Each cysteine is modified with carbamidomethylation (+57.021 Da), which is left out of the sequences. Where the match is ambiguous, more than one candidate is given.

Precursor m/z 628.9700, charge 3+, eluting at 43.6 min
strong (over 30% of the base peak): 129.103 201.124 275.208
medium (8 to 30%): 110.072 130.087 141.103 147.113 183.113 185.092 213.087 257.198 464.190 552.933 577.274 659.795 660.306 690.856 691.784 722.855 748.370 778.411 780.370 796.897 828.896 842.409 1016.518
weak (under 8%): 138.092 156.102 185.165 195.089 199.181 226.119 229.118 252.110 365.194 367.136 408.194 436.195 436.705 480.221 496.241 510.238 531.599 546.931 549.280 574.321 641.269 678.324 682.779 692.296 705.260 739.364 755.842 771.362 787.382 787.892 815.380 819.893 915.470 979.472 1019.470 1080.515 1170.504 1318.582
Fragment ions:
147.113,y1 +K
275.208,y2 +K
842.409,y7
979.472,y8 +H
1080.515,y9 +T
722.855,y13 2+
780.370,y14 2+ +D
828.896,y15 2+ +P
552.933,y15 3+
229.118,b2 +DL
692.296,b7
129.103,y1-H2O
130.087,y1-NH3
257.198,y2-H2O
574.321,y5-CH4SO
778.411,y7-CH4SO
915.470,y8-CH4SO
1016.518,y9-CH4SO
690.856,y13-CH4SO 2+
748.370,y14-CH4SO 2+
771.362,y14-H2O 2+
796.897,y15-CH4SO 2+
819.893,y15-H2O 2+
787.382,b8-H2O
201.124,a2
185.092,int(PD-CO)
195.089,int(GH)
213.087,int(PD)
252.110,int(GGH)
365.194,int(GGHL)
367.136,int(DGGH)
464.190,int(PDGGH)
577.274,int(PDGGHL)
110.072,imm(H)
Ranking: {"DLPDGGHLTHGFM[+15.9949]TDKK": "very high"}
PTMs: oxidation on M13 | Calculated mass: 1883.8836 Da | Error: +2.4 ppm | Explained intensity: 72% | Source protein: Serine hydroxymethyltransferase, cytosolic (SHMT1, P34896) | Protein positions: 142-158 | Measured neutral mass: 1883.888 Da

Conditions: The sample is from Homo sapiens. The technique used to fragment the peptides was HCD.